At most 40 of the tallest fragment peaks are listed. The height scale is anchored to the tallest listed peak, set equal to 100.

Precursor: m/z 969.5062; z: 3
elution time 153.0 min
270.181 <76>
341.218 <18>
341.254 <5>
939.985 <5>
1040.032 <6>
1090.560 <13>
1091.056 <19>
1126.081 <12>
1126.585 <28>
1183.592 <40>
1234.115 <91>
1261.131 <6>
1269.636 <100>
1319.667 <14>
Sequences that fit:
1. VGLVATDATTVAYVEGRPYAPKGEQWK (confidence 0.90)
Modified residues: none; Calculated mass: 2905.4974 Da; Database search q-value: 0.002
Peaks accounted for: {"b3": 270.181, "internal GLVA": 341.218, "y16 2+": 939.985, "y18 2+": 1040.032, "y19 2+": 1090.560, "y19 2+ isotope": 1091.056, "y20 2+": 1126.081, "y20 2+ isotope": 1126.585, "y21 2+": 1183.592, "y22 2+": 1234.115, "y23-NH3 2+": 1261.131, "y23 2+": 1269.636}

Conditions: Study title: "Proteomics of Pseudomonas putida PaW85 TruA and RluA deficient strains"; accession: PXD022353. Source organism: Pseudomonas putida KT2440. Conditions of this sample: strain: PaW85 (KT2440 isogenic); material: whole cells; genotype: rluA deletion; medium: M9 glucose + casamino acids; time: mid-log phase. Enzyme used for proteolysis: trypsin. What were the spectra measured on? LTQ Orbitrap XL.